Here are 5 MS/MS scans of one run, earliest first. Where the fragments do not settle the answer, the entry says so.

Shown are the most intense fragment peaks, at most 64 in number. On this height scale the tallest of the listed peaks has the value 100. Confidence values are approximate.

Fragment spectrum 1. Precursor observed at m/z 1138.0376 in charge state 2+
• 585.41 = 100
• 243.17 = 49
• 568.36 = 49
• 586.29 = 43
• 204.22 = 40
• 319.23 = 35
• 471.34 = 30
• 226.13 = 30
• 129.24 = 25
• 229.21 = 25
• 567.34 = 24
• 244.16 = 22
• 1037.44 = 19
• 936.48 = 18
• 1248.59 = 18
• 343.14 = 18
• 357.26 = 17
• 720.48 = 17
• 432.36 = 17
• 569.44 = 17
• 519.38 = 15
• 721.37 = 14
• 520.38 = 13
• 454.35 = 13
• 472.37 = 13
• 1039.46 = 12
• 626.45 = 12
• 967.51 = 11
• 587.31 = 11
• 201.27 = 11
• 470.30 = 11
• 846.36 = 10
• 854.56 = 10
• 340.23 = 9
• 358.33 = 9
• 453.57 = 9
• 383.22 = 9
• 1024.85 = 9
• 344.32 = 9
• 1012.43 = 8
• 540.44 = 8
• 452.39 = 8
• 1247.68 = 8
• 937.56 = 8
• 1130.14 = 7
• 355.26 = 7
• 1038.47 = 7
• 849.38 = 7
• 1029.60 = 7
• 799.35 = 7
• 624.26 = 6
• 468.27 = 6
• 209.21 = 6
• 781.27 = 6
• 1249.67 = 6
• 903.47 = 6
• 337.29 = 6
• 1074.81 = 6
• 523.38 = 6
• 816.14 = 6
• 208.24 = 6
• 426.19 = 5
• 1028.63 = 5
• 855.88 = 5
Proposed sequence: VENKNPGN(+0.98)SSPITSESNSIDGK (moderate, 65%); alternatively VENKN(+0.98)PGNSSPITSESNSIDGK (very low, 20%); alternatively VEN(+0.98)KNPGNSSPITSESNSIDGK (very low, 10%)
Assignments for the leading candidate:
• 585.41 = 100 = b5
• 243.17 = 49 = ?
• 568.36 = 49 = b5-NH3
• 586.29 = 43 = b5 13C
• 204.22 = 40 = y2
• 319.23 = 35 = y3
• 471.34 = 30 = b4
• 226.13 = 30 = ?
• 129.24 = 25 = y1-H2O
• 229.21 = 25 = b2
• 567.34 = 24 = b5-H2O
• 244.16 = 22 = ?
• 1037.44 = 19 = y10
• 936.48 = 18 = y9
• 1248.59 = 18 = ?
• 343.14 = 18 = b3
• 357.26 = 17 = ?
• 720.48 = 17 = y7
• 432.36 = 17 = y4
• 569.44 = 17 = b5-NH3 13C
• 519.38 = 15 = y5
• 721.37 = 14 = ?
• 520.38 = 13 = ?
• 454.35 = 13 = b4-NH3
• 472.37 = 13 = b4 13C
• 1039.46 = 12 = ?
• 626.45 = 12 = ?
• 967.51 = 11 = ?
• 587.31 = 11 = ?
• 201.27 = 11 = a2
• 470.30 = 11 = ?
• 846.36 = 10 = ?
• 854.56 = 10 = b8
• 340.23 = 9 = ?
• 358.33 = 9 = ?
• 453.57 = 9 = ?
• 383.22 = 9 = ?
• 1024.85 = 9 = ?
• 344.32 = 9 = ?
• 1012.43 = 8 = ?
• 540.44 = 8 = ?
• 452.39 = 8 = ?
• 1247.68 = 8 = y12
• 937.56 = 8 = y9 13C
• 1130.14 = 7 = ?
• 355.26 = 7 = ?
• 1038.47 = 7 = y10 13C
• 849.38 = 7 = y8
• 1029.60 = 7 = ?
• 799.35 = 7 = ?
• 624.26 = 6 = ?
• 468.27 = 6 = ?
• 209.21 = 6 = ?
• 781.27 = 6 = ?
• 1249.67 = 6 = ?
• 903.47 = 6 = ?
• 337.29 = 6 = ?
• 1074.81 = 6 = ?
• 523.38 = 6 = ?
• 816.14 = 6 = ?
• 208.24 = 6 = ?
• 426.19 = 5 = ?
• 1028.63 = 5 = b10
• 855.88 = 5 = ?

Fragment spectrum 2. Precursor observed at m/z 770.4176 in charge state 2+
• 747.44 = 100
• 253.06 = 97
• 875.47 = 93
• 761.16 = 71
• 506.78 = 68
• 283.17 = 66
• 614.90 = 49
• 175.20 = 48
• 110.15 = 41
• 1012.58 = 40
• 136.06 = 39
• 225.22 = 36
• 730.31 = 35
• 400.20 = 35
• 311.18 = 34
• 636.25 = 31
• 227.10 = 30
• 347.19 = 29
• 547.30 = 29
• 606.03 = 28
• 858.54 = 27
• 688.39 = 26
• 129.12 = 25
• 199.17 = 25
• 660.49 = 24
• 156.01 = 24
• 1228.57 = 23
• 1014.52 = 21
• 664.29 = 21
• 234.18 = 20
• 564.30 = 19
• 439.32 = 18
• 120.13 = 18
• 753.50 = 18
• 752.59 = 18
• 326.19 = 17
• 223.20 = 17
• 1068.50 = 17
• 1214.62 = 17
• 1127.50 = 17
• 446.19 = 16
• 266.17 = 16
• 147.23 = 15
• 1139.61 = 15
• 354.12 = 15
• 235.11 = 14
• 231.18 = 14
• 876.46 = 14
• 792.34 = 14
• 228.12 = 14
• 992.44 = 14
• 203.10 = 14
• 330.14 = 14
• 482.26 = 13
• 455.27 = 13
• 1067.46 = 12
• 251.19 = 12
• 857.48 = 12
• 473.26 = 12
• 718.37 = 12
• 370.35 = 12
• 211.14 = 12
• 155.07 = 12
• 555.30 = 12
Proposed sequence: (+42.01)-ALVEAGVKPC(+57.02)GLGAR (low, 50%)
Assignments:
• 747.44 = 100 = ?
• 253.06 = 97 = ?
• 875.47 = 93 = ?
• 761.16 = 71 = precursor-H2O++
• 506.78 = 68 = ?
• 283.17 = 66 = ?
• 614.90 = 49 = ?
• 175.20 = 48 = y1
• 110.15 = 41 = ?
• 1012.58 = 40 = ?
• 136.06 = 39 = ?
• 225.22 = 36 = ?
• 730.31 = 35 = y7
• 400.20 = 35 = ?
• 311.18 = 34 = ?
• 636.25 = 31 = ?
• 227.10 = 30 = b2
• 347.19 = 29 = ?
• 547.30 = 29 = ?
• 606.03 = 28 = ?
• 858.54 = 27 = y8
• 688.39 = 26 = ?
• 129.12 = 25 = ?
• 199.17 = 25 = a2
• 660.49 = 24 = ?
• 156.01 = 24 = ?
• 1228.57 = 23 = ?
• 1014.52 = 21 = y10
• 664.29 = 21 = b7-H2O
• 234.18 = 20 = ?
• 564.30 = 19 = ?
• 439.32 = 18 = ?
• 120.13 = 18 = ?
• 753.50 = 18 = ?
• 752.59 = 18 = ?
• 326.19 = 17 = b3
• 223.20 = 17 = ?
• 1068.50 = 17 = y11-NH3
• 1214.62 = 17 = y12
• 1127.50 = 17 = ?
• 446.19 = 16 = ?
• 266.17 = 16 = ?
• 147.23 = 15 = ?
• 1139.61 = 15 = ?
• 354.12 = 15 = ?
• 235.11 = 14 = ?
• 231.18 = 14 = ?
• 876.46 = 14 = ?
• 792.34 = 14 = b8-H2O
• 228.12 = 14 = ?
• 992.44 = 14 = ?
• 203.10 = 14 = ?
• 330.14 = 14 = ?
• 482.26 = 13 = ?
• 455.27 = 13 = b4
• 1067.46 = 12 = b10
• 251.19 = 12 = ?
• 857.48 = 12 = ?
• 473.26 = 12 = y5
• 718.37 = 12 = ?
• 370.35 = 12 = ?
• 211.14 = 12 = ?
• 155.07 = 12 = ?
• 555.30 = 12 = a6

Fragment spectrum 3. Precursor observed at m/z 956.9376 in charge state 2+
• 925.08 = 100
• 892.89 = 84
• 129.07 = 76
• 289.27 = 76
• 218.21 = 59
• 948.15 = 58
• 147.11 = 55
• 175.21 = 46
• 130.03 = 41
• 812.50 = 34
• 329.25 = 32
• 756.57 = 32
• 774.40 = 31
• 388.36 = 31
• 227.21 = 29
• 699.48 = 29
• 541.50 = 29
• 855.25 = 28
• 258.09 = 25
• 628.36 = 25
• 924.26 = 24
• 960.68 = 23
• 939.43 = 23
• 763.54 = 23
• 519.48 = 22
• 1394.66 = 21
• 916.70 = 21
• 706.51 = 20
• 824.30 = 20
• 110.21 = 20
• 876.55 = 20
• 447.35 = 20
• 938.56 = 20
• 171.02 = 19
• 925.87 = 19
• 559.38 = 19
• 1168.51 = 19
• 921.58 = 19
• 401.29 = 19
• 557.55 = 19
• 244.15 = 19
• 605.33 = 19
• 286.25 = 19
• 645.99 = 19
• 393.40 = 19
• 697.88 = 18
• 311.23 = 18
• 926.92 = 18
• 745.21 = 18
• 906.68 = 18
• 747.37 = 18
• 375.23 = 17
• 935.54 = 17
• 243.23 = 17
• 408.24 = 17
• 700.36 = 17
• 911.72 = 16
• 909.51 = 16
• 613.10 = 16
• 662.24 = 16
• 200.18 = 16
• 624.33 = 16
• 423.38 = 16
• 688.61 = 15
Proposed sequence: no peptide assigned

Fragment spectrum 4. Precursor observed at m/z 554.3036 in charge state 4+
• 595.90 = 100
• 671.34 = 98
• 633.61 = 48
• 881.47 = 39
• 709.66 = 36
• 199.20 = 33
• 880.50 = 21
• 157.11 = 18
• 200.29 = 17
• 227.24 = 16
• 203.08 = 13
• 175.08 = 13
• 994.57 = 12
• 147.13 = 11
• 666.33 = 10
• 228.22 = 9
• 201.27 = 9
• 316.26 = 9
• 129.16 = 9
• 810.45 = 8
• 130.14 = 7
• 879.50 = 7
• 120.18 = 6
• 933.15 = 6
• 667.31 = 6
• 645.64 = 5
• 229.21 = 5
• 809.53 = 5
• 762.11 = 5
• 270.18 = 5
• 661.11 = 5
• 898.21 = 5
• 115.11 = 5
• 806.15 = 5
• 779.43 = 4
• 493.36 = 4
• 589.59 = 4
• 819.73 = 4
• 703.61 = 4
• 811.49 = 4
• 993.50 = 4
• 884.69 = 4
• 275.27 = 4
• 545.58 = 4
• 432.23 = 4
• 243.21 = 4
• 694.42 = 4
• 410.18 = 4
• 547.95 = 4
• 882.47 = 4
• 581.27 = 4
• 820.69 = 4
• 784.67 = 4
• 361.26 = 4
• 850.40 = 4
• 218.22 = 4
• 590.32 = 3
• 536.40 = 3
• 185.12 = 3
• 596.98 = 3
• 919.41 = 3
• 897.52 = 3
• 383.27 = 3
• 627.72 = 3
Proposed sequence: SDLLPLREERPTDVVFAGAK with an M+1 precursor (very high, 99%)
Assignments:
• 595.90 = 100 = y16+++
• 671.34 = 98 = y18+++
• 633.61 = 48 = y17+++
• 881.47 = 39 = ?
• 709.66 = 36 = y19+++ or y13++
• 199.20 = 33 = ?
• 880.50 = 21 = ?
• 157.11 = 18 = ?
• 200.29 = 17 = ?
• 227.24 = 16 = ?
• 203.08 = 13 = b2
• 175.08 = 13 = a2
• 994.57 = 12 = ?
• 147.13 = 11 = y1
• 666.33 = 10 = b18+++
• 228.22 = 9 = ?
• 201.27 = 9 = ?
• 316.26 = 9 = b3
• 129.16 = 9 = y1-H2O
• 810.45 = 8 = ?
• 130.14 = 7 = ?
• 879.50 = 7 = ?
• 120.18 = 6 = immonium F
• 933.15 = 6 = ?
• 667.31 = 6 = ?
• 645.64 = 5 = ?
• 229.21 = 5 = ?
• 809.53 = 5 = ?
• 762.11 = 5 = b13++
• 270.18 = 5 = ?
• 661.11 = 5 = ?
• 898.21 = 5 = ?
• 115.11 = 5 = ?
• 806.15 = 5 = ?
• 779.43 = 4 = ?
• 493.36 = 4 = y5
• 589.59 = 4 = ?
• 819.73 = 4 = ?
• 703.61 = 4 = ?
• 811.49 = 4 = ?
• 993.50 = 4 = ?
• 884.69 = 4 = ?
• 275.27 = 4 = y3
• 545.58 = 4 = ?
• 432.23 = 4 = ?
• 243.21 = 4 = ?
• 694.42 = 4 = ?
• 410.18 = 4 = ?
• 547.95 = 4 = ?
• 882.47 = 4 = ?
• 581.27 = 4 = ?
• 820.69 = 4 = ?
• 784.67 = 4 = ?
• 361.26 = 4 = ?
• 850.40 = 4 = ?
• 218.22 = 4 = y2
• 590.32 = 3 = ?
• 536.40 = 3 = ?
• 185.12 = 3 = b2-H2O
• 596.98 = 3 = ?
• 919.41 = 3 = ?
• 897.52 = 3 = ?
• 383.27 = 3 = ?
• 627.72 = 3 = ?

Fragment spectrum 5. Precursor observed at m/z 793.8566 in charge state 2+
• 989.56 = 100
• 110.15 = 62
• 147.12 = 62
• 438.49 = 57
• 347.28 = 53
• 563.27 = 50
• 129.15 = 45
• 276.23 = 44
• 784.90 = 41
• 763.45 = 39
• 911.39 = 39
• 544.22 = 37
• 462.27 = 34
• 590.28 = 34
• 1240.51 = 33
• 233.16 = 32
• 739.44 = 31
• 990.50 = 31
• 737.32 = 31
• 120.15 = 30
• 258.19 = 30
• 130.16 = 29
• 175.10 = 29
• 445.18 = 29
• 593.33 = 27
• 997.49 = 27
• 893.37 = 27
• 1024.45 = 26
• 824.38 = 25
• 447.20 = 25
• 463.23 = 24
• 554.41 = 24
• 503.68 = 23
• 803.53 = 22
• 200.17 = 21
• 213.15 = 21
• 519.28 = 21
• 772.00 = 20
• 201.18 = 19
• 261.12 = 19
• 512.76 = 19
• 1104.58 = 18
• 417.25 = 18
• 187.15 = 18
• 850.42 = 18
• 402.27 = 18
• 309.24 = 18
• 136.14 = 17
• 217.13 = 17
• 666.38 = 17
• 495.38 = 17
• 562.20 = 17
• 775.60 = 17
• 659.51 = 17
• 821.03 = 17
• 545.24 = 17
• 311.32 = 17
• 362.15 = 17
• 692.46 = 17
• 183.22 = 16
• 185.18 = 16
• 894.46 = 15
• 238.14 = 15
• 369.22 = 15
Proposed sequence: M(+15.99)MET(-18.01)VFSSLTDAEK (low, 45%); alternatively M(+15.99)ME(-18.01)TVFSSLTDAEK (very low, 25%); alternatively MM(+15.99)E(-18.01)TVFSSLTDAEK (very low, 15%)
Assignments for the leading candidate:
• 989.56 = 100 = ?
• 110.15 = 62 = ?
• 147.12 = 62 = y1
• 438.49 = 57 = ?
• 347.28 = 53 = y3
• 563.27 = 50 = y5
• 129.15 = 45 = y1-H2O
• 276.23 = 44 = y2
• 784.90 = 41 = precursor-H2O++
• 763.45 = 39 = y7
• 911.39 = 39 = b8
• 544.22 = 37 = ?
• 462.27 = 34 = y4
• 590.28 = 34 = b5
• 1240.51 = 33 = b11
• 233.16 = 32 = ?
• 739.44 = 31 = ?
• 990.50 = 31 = ?
• 737.32 = 31 = b6
• 120.15 = 30 = immonium F
• 258.19 = 30 = y2-H2O
• 130.16 = 29 = ?
• 175.10 = 29 = ?
• 445.18 = 29 = y4-NH3
• 593.33 = 27 = ?
• 997.49 = 27 = y9
• 893.37 = 27 = b8-H2O
• 1024.45 = 26 = b9
• 824.38 = 25 = b7
• 447.20 = 25 = ?
• 463.23 = 24 = ?
• 554.41 = 24 = ?
• 503.68 = 23 = ?
• 803.53 = 22 = ?
• 200.17 = 21 = ?
• 213.15 = 21 = ?
• 519.28 = 21 = ?
• 772.00 = 20 = ?
• 201.18 = 19 = ?
• 261.12 = 19 = b2-H2O
• 512.76 = 19 = ?
• 1104.58 = 18 = ?
• 417.25 = 18 = ?
• 187.15 = 18 = ?
• 850.42 = 18 = y8
• 402.27 = 18 = ?
• 309.24 = 18 = ?
• 136.14 = 17 = ?
• 217.13 = 17 = ?
• 666.38 = 17 = ?
• 495.38 = 17 = ?
• 562.20 = 17 = a5
• 775.60 = 17 = ?
• 659.51 = 17 = ?
• 821.03 = 17 = ?
• 545.24 = 17 = ?
• 311.32 = 17 = ?
• 362.15 = 17 = ?
• 692.46 = 17 = ?
• 183.22 = 16 = ?
• 185.18 = 16 = ?
• 894.46 = 15 = b8-H2O 13C
• 238.14 = 15 = ?
• 369.22 = 15 = ?

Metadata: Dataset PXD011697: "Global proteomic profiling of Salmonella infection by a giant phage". Recorded for this sample: organism: Salmonella enterica serovar Typhimurium; material: cells; medium: M9CA medium with glucose. Digestion enzyme: trypsin. Spectra from Orbitrap Fusion Lumos. MS2 resolution: low (0.5 m/z tolerance).